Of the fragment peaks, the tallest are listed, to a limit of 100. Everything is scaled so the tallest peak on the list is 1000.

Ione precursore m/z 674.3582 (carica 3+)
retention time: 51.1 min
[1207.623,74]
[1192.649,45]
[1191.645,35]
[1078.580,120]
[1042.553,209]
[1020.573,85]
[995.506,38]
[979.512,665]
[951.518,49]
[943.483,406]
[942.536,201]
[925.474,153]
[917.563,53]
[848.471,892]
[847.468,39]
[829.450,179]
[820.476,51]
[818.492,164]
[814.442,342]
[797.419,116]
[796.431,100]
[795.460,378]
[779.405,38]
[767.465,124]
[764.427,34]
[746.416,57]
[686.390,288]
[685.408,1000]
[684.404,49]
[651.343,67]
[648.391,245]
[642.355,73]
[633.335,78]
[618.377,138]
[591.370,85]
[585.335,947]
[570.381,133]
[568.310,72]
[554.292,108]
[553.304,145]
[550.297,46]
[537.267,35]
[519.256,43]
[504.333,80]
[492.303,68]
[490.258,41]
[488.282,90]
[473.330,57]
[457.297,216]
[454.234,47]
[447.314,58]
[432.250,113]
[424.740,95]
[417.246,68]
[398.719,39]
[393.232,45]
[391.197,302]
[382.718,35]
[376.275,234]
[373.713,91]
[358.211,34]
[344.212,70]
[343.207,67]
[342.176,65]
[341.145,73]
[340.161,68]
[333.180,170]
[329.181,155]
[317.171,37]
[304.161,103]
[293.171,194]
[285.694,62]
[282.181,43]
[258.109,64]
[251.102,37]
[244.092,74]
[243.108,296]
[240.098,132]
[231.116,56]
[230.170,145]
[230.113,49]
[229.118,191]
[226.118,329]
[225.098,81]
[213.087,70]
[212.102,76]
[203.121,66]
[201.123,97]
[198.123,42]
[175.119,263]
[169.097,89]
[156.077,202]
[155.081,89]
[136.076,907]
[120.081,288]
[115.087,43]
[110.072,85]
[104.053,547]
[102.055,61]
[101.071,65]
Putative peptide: [TMT6plex]-NLIDYMVEQTPAIER
Assignment confidence: 99%
Monoisotopic mass: 2020.0502 Da
Mass error: +1.3 ppm
Explained intensity: 58%
Bonds covered: 13 of 14
Protein: Phosphate-specific transport system accessory protein PhoU (phoU, A0A6P1ZJ37)
Position in protein: 165-179
Observed mass: 2020.053 Da
Explained peaks:
685.408	b4
585.335	y5
136.076	imm(Y)
848.471	b5
979.512	b6
104.053	imm(M)
943.483	y8
814.442	y7
175.119	y1
457.297	b2
1042.553	y9
293.171	y5^2+
229.118	int(ID)
925.474	y8-H2O
230.170	cleaved tag
570.381	b3
240.098	int(EQ-H2O)
1078.580	b7
797.419	y7-NH3
304.161	y2
796.431	y7-H2O
201.123	int(ID-CO)
488.282	y4
169.097	int(PA)
212.102	int(QT-H2O)
1207.623	b8
568.310	y5-NH3
344.212	b1
417.246	y3
203.121	int(MV-CO)
101.071	imm(Q)
258.109	int(EQ)
102.055	imm(E)
231.116	int(MV)
820.476	a5
230.113	int(QT)
951.518	a6
282.181	int(PAI)
398.719	y7-H2O^2+

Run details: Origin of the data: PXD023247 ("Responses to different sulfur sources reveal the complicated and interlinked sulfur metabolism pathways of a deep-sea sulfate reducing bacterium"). Sample: Oceanidesulfovibrio marinus. Sample details: run type: fraction series; strain: CS1; material: cells. Proteins were cut into peptides with trypsin. Mass spectrometer Q Exactive Plus, fragmentation HCD.